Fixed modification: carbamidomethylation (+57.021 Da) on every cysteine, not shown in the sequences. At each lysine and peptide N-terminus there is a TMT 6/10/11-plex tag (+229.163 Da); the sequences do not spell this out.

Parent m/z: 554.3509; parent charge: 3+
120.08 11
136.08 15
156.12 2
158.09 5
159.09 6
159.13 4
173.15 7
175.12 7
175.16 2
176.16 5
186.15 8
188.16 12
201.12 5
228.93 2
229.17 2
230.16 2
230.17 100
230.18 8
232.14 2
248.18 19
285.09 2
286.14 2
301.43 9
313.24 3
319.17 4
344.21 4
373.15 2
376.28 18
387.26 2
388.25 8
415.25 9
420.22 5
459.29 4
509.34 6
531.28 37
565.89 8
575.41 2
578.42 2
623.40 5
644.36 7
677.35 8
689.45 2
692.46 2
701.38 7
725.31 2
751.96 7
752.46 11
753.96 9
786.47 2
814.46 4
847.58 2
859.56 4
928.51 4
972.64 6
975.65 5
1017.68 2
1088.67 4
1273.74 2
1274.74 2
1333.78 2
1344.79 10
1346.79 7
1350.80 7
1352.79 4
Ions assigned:
376.28 y1
847.58 y3
1017.68 y5
509.34 y5^2+
565.89 y6^2+
623.40 y7^2+
531.28 b2
644.36 b3
701.38 b4
814.46 b5
928.51 b6
388.25 a1
786.47 a5
286.14 int. DLG
159.09 immonium W
230.17 whole tag
Proposed peptide: WDLGLNKK 0.99
PTMs: only the fixed ones
Chemical formula: C69[13C]12H132N15[15N]3O18
Matched intensity: 46%
Cleavages seen: 7 of 7
From protein: Regulator of nonsense transcripts 1 (Upf1, Q9EPU0)
Location: 328-335
Taxon: Mus musculus
Residues the ladder does not order: none

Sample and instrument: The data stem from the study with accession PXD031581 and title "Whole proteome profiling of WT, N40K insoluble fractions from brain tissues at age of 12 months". Source species: Mus musculus. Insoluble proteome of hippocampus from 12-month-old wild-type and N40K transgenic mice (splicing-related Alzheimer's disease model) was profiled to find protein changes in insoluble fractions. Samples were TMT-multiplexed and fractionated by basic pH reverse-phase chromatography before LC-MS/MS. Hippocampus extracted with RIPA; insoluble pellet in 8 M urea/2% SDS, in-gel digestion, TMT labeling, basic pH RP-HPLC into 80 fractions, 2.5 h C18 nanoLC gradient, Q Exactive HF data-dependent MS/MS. Sample details: run type: fraction series; material: hippocampus; time: 12 months of age; extract: RIPA-insoluble fraction (8 M urea, 2% SDS); tmt mix: wild type and N40K transgenic; fraction: 36. The protease used was trypsin. Fragmentation by HCD; spectra measured on Q Exactive HF.